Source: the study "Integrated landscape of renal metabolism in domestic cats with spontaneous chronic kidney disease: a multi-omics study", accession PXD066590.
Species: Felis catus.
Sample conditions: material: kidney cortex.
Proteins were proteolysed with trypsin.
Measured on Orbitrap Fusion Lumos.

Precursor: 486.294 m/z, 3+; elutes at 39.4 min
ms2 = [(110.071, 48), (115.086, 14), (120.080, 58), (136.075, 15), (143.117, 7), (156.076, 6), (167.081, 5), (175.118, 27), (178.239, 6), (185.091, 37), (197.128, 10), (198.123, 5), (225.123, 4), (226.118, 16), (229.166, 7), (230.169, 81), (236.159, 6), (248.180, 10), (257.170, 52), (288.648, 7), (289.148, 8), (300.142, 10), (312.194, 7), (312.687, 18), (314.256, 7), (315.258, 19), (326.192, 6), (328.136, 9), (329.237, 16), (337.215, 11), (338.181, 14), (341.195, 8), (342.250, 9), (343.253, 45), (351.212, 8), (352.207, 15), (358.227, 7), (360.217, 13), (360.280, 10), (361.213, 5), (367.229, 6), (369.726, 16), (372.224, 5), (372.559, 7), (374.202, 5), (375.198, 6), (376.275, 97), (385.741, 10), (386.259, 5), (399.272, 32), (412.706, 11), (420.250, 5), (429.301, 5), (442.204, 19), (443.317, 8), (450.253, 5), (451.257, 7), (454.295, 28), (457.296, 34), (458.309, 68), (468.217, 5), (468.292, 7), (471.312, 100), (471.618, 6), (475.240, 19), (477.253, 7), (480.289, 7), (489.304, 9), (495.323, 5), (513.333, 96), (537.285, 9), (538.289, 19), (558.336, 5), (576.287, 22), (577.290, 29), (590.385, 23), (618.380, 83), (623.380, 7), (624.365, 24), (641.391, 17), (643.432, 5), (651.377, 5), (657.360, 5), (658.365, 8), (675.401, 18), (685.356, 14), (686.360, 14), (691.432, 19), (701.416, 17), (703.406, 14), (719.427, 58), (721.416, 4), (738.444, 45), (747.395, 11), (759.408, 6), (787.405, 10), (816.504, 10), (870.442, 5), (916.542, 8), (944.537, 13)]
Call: [TMT6plex]-LQFTPQHK[TMT6plex]
Estimated confidence: confident, 99%
Alternatives: -
PTMs: a TMT 6/10/11-plex tag on the N-terminus and a TMT 6/10/11-plex tag on K8
Chemical formula: C62[13C]8H111N15[15N]2O16
Calculated mass: 1455.8604 Da
Matched intensity: 54%
Bonds covered: 7 of 7
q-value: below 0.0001
Measured neutral mass: 1455.860 Da
Peak identities: 471.312 -> b2 | 376.275 -> y1 | 513.333 -> y2 | 618.380 -> b3 | 230.169 -> cleaved tag | 719.427 -> b4 | 120.080 -> F immonium | 257.170 -> y2^2 | 110.071 -> H immonium | 738.444 -> y4 | 343.253 -> b1 | 624.365 -> y3-NH3 | 590.385 -> a3 | 691.432 -> a4 | 315.258 -> a1 | 312.687 -> y3-NH3^2 | 641.391 -> y3 | 701.416 -> b4-H2O | 369.726 -> y4^2 | 226.118 -> internal-PQ | 944.537 -> b6 | 443.317 -> a2 | 916.542 -> a6 | 480.289 -> prec-H2O^3 | 623.380 -> y3-H2O | 420.250 -> y5^2 | 361.213 -> y4-NH3^2 | 495.323 -> y2-H2O | 198.123 -> internal-PQ-CO | 721.416 -> y4-NH3